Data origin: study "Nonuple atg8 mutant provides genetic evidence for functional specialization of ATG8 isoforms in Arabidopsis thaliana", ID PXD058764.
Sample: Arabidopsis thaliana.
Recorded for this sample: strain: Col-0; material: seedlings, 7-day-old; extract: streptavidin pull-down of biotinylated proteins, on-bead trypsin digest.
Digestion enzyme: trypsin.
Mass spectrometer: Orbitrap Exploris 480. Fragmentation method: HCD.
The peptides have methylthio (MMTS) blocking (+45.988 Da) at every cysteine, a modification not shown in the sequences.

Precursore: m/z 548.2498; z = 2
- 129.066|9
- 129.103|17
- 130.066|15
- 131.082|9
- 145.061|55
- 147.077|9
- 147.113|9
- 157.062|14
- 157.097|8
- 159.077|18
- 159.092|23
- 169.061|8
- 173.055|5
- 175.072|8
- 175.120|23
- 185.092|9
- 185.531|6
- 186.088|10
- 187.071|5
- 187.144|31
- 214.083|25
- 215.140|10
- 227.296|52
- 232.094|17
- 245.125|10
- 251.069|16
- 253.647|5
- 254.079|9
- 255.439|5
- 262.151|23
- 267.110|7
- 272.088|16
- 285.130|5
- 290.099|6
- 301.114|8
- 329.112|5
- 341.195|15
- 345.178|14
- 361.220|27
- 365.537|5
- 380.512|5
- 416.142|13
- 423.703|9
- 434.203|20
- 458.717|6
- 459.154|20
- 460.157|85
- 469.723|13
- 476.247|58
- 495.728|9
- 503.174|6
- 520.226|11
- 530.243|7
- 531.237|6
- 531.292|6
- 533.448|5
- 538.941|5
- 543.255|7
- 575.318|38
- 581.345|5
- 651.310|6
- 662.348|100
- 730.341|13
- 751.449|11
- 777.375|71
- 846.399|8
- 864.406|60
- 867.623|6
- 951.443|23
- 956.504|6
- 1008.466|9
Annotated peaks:
175.12	y1 +R
262.15	y2 +S
361.22	y3 +V
476.25	y4 +D
575.32	y5 +V
662.35	y6 +S
777.38	y7 +D
864.41	y8 +S
951.44	y9 +S
1008.47	y10 +G
145.06	b2 +SG
232.09	b3 +S
245.13	y2-NH3
846.40	y8-H2O
423.70	y8-H2O++
495.73	y10-H2O++
214.08	b3-H2O
301.11	b4-H2O
416.14	b5-H2O
503.17	b6-H2O
147.08	internal SS-CO
157.06	internal SS-H2O
175.07	internal SS
272.09	internal SSD-H2O
290.10	internal SSD
Putative IDs:
  SGSSDSVDVSR (0.99)
Modified residues: none; Chemical formula: C41H70N14O21; Precursor mass error: +1.0 ppm; Neutral mass: 1094.485 Da; Residues whose order the peaks leave open: none